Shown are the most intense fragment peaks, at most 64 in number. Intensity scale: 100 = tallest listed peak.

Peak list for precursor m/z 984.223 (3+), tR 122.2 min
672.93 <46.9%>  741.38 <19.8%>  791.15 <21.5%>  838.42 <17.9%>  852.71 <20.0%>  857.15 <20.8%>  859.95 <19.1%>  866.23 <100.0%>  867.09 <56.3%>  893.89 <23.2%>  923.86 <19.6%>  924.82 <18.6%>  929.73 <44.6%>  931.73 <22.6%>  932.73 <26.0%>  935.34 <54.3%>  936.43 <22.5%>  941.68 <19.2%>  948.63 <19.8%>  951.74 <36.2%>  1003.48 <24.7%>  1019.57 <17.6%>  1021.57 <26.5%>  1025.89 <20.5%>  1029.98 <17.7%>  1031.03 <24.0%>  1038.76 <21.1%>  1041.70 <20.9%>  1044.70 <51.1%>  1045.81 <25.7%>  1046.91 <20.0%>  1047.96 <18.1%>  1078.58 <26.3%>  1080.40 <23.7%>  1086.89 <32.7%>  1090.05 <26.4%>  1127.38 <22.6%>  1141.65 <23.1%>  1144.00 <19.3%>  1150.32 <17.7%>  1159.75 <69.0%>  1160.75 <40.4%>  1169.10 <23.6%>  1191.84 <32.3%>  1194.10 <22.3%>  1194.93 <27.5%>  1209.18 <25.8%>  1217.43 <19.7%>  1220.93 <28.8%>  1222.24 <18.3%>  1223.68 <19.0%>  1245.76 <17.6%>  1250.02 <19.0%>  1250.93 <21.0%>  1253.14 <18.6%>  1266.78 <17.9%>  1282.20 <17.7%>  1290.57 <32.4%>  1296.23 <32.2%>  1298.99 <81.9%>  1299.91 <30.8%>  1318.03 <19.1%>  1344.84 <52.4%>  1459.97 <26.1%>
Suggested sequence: VGPTPLSKLVIDGTLDGKDDTSNILILR - strong
PTMs: none
Elemental formula: C130H224N34O43
Calculated monoisotopic mass: 2949.6387 Da
Share of listed intensity explained: 34%
Cleavages seen: 11 of 27
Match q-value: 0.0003
Observed mass: 2949.647 Da
Annotation: 866.23 [y16(2+)] | 923.86 [y17(2+)] | 929.73 [y8] | 1029.98 [y19(2+)] | 1044.70 [y9] | 1045.81 [y9 iso1] | 1150.32 [y21(2+)] | 1159.75 [y10] | 1160.75 [y10 iso1] | 1194.10 [y22(2+)] | 1220.93 [b12] | 1266.78 [b25-H2O(2+)] | 1298.99 [y24(2+)] | 1344.84 [y12] | 1459.97 [y13]

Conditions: The biological source of the sample is Haloferax volcanii. Sample details: material: cytoplasmic extract, nickel affinity eluate; extract: His6-tag co-affinity isolation, tryptic digest. Enzymatic digestion was performed using trypsin. Recorded with CID fragmentation (instrument: LTQ Orbitrap Velos). Fragment masses are of low resolution, good to about 0.5 m/z.